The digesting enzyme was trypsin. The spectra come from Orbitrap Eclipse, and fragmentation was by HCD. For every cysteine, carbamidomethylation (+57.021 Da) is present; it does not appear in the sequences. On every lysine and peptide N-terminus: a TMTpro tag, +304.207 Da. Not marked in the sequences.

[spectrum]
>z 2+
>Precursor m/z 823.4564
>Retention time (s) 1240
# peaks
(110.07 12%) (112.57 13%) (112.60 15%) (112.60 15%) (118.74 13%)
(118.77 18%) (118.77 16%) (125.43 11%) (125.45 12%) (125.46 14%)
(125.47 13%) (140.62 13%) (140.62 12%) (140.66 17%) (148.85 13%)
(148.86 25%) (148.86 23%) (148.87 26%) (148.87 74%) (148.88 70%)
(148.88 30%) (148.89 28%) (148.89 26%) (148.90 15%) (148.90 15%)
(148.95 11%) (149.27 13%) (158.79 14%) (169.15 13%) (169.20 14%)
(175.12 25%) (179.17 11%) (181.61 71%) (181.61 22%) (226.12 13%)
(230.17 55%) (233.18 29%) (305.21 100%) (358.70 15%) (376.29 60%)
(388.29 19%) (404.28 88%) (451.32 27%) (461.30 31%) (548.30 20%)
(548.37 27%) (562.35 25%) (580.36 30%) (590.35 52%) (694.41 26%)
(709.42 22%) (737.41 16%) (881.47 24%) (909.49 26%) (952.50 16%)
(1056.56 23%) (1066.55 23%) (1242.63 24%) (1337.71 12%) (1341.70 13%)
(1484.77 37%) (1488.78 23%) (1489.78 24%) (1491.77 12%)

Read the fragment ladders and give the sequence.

The 2+ precursor ion, m/z 823.4564, has neutral mass 1644.898 Da.

y series, reading in from the C-terminus, initial value water plus a proton (19.018):
y2 580.36: +561.34 = a gap that fits E + K(+304.21) (order open)
y3 694.41: +114.05 = N
y? 909.49: +215.08 = a gap that fits N + T, or Q + S (order open)
y? 1056.56: +147.07 = F
y? 1242.63: +186.07 = a gap that fits W, or A + D, or E + G (order open)
Subtract the last y ion from the whole peptide (MH+): 403.28 = V with the terminal +304.21

b ions read from the N-terminal end; the starting point is a proton (1.007):
b1 404.28: +403.27 = V with the terminal +304.21
b2 461.30: +57.02 = G
b3 590.35: +129.05 = E
b4 737.41: +147.06 = F
b6 881.47: +144.06 = a gap that fits G + S (order open)
b7 952.50: +71.03 = A
b8 1066.55: +114.05 = N
Last b ion to whole peptide (MH+, less water): 561.34 = a gap that fits E + K(+304.21) (order open)

Sequence with mass gaps: VGEF<gap 144.06>AN<gap 561.34>.

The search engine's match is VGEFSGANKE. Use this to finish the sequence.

Gap 144.06 -> SG (144.053)
Gap 561.34 -> K[TMTpro]E (561.345)
The peptide's calculated mass is 1644.897 Da.

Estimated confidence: 0.99
Peak labels:
305.21: whole tag
376.29: a1
404.28: b1
461.30: b2
562.35: a3
580.36: y2
590.35: b3
694.41: y3
709.42: a4
737.41: b4
881.47: b6
909.49: y6
952.50: b7
1056.56: y7
1066.55: b8
1242.63: y9